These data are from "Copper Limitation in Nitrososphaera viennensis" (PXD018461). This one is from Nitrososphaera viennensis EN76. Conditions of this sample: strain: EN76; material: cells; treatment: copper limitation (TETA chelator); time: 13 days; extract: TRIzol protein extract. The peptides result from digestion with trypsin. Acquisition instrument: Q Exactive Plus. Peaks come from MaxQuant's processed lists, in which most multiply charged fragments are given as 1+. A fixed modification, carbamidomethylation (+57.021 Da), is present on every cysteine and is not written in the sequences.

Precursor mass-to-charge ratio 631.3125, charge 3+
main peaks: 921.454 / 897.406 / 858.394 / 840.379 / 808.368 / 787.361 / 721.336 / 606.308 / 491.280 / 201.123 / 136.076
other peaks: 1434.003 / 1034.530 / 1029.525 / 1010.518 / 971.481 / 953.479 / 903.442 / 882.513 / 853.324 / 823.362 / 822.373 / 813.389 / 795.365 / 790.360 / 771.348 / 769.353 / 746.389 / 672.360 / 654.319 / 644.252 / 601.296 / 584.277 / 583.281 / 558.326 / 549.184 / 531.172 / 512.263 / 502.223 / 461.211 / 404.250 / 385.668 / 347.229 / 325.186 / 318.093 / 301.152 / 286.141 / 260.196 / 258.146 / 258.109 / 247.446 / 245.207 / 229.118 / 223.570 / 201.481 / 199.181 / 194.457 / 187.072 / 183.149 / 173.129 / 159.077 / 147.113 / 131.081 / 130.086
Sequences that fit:
1. AGGTNTVADAIISDDSGSIK 99%
PTMs: none; Share of listed intensity explained: 82%; Backbone bonds with an ion: 14 of 19; Organism: Nitrososphaera viennensis; Observed mass: 1890.916 Da; Residues whose order the peaks leave open: A1-N5, A8-D9
Ions assigned: y(1)-NH3 at 130.086; int(GT-CO) at 131.081; y(1) at 147.113; int(GT) at 159.077; int(TV-CO) at 173.129; int(AD) at 187.072; int(TV) at 201.123; int(ADA) at 258.109; int(GSI) at 258.146; y(2) at 260.196; int(VAD) at 286.141; int(SDD) at 318.093; y(3) at 347.229; y(4) at 404.250; y(5) at 491.280; b(6) at 502.223; b(7)-H2O at 583.281; b(7) at 601.296; y(6) at 606.308; b(8)-H2O at 654.319; y(7) at 721.336; y(15)++ at 746.389; b(9)-H2O at 769.353; b(9) at 787.361; y(8)-H2O at 790.360; y(8) at 808.368; b(10)-H2O at 840.379; b(10) at 858.394; y(9)-H2O at 903.442; y(9) at 921.454; b(11)-H2O at 953.479; b(11) at 971.481; y(10) at 1034.530